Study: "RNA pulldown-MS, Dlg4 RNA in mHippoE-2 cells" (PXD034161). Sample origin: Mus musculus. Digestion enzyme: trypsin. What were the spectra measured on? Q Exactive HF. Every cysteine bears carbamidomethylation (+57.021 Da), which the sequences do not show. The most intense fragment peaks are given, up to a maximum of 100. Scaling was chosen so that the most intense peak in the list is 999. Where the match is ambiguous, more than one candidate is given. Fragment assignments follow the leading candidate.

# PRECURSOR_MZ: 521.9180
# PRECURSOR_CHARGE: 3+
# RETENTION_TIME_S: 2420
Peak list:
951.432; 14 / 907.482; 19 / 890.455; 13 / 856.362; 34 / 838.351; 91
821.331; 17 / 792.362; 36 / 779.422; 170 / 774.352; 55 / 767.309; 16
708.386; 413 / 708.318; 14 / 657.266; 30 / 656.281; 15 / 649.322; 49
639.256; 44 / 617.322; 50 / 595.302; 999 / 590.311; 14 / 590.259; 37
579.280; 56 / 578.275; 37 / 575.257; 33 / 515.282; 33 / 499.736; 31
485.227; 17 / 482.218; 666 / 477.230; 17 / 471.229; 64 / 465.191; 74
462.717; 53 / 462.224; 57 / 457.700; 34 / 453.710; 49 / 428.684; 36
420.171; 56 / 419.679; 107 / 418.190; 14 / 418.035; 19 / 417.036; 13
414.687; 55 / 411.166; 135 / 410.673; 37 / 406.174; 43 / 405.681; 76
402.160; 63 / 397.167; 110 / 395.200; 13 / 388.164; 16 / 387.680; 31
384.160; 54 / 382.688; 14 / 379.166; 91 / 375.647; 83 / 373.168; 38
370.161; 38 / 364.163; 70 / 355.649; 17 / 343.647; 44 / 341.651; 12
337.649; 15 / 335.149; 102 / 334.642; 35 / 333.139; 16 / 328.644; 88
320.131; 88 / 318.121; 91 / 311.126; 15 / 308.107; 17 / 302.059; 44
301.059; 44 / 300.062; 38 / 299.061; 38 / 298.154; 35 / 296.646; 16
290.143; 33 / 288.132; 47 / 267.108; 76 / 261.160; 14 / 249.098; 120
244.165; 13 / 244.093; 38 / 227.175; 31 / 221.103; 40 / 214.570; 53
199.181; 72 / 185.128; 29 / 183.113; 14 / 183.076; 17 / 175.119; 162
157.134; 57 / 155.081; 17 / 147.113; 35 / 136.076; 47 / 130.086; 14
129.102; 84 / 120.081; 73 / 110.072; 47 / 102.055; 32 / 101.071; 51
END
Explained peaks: {"101.071": "Q immonium", "102.055": "a1", "110.072": "H immonium", "120.081": "F immonium", "157.134": "int. AI-CO", "175.119": "y1", "185.128": "int. AI", "199.181": "int. II-CO", "227.175": "int. II", "244.093": "int. DQ", "249.098": "b2-H2O", "261.160": "int. IF", "267.108": "b2", "298.154": "y4²⁺", "308.107": "int. FC", "318.121": "y2-NH3", "320.131": "b5-H2O²⁺", "335.149": "y2", "384.160": "b6-H2O²⁺", "395.200": "b3", "419.679": "b7-H2O²⁺", "420.171": "b7-NH3²⁺", "428.684": "b7²⁺", "465.191": "y3-NH3", "482.218": "y3", "485.227": "b8²⁺", "578.275": "y4-NH3", "595.302": "y4", "617.322": "y10-CH4SO²⁺", "639.256": "b5-H2O", "649.322": "y10²⁺", "657.266": "b5", "708.386": "y5", "767.309": "b6-H2O", "779.422": "y6", "792.362": "b7-CH4SO", "838.351": "b7-H2O", "856.362": "b7", "890.455": "y7-NH3", "907.482": "y7", "951.432": "b8-H2O"}
ID: EHKM[+15.9949]DQAIIFCR [firm]
Modified residues: oxidation on M4
Monoisotopic mass: 1562.7334 Da
Precursor error: -0.8 ppm
Bonds covered: 9 of 11
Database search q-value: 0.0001
Source protein: ATP-dependent RNA helicase DDX1 (Ddx1, Q91VR5)
Residues: 503-514
Measured neutral mass: 1562.732 Da
Residues the ladder does not order: E1-H2, M4-D5